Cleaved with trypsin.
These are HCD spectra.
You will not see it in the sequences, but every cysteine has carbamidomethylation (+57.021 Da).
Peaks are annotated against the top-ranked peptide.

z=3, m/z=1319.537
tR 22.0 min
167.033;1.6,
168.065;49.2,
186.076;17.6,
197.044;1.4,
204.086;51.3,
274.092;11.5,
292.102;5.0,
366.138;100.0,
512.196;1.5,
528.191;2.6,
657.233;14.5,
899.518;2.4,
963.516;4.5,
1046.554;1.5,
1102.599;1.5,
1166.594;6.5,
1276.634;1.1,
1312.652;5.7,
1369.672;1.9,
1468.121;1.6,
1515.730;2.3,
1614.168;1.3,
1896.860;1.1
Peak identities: no assignments
Call: none found
Observed mass: 3955.589 Da